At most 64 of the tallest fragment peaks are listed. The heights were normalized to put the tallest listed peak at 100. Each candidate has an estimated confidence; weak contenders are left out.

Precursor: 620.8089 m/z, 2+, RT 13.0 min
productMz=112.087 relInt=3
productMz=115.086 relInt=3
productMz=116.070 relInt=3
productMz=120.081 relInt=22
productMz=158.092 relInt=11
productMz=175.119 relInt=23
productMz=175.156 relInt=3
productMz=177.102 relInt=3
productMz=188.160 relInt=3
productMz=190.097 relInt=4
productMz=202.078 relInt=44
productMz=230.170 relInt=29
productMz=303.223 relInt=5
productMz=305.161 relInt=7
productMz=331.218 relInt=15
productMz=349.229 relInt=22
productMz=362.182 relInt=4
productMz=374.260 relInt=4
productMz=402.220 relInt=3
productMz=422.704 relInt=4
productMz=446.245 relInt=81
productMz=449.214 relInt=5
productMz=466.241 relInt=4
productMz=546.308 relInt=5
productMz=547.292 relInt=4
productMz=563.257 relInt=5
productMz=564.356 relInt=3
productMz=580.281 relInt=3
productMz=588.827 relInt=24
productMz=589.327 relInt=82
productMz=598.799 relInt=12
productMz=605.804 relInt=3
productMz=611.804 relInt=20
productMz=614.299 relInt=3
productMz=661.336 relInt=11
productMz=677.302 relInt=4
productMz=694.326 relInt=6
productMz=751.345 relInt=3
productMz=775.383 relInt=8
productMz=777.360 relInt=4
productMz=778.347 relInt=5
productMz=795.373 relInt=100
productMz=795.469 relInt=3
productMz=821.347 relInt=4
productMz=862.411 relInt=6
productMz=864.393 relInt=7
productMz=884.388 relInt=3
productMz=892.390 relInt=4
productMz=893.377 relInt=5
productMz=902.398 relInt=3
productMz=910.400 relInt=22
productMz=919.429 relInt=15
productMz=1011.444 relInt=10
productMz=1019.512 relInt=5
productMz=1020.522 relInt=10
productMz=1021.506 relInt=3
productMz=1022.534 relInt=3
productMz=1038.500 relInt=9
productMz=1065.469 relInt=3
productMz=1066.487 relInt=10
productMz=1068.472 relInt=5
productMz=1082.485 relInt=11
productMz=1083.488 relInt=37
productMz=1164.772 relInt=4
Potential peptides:
1. [+229.1629]-TN[+0.9840]TNNSGFR: 0.99
Modifications: a TMT 6/10/11-plex tag on the N-terminus and deamidation on N2
Formula: C48[13C]4H82N15[15N]O19
Calculated mass: 1239.6047 Da
Error: -1.1 ppm
Share of listed intensity explained: 55%
Bond coverage: 8 of 8
Neutral mass: 1239.603 Da
Residues the ladder does not order: none
Peak labels: 112.087 (imm. R-NH3), 120.081 (imm. F), 158.092 (y1-NH3), 175.119 (y1), 230.170 (tag ion), 303.223 (a1), 305.161 (y2-NH3), 331.218 (b1), 362.182 (y3-NH3), 446.245 (b2), 449.214 (y4-NH3), 466.241 (y4), 547.292 (b3), 563.257 (y5-NH3), 580.281 (y5), 611.804 (parent-H2O++), 661.336 (b4), 677.302 (y6-NH3), 694.326 (y6), 775.383 (b5), 777.360 (y7-H2O), 778.347 (y7-NH3), 795.373 (y7), 862.411 (b6), 892.390 (y8-H2O), 893.377 (y8-NH3), 902.398 (b7-NH3), 910.400 (y8), 919.429 (b7)

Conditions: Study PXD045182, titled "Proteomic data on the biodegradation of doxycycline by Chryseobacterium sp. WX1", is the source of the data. Species: Chryseobacterium sp. P567. Protease for the digest: trypsin. Data were collected with HCD fragmentation on Orbitrap Exploris 480.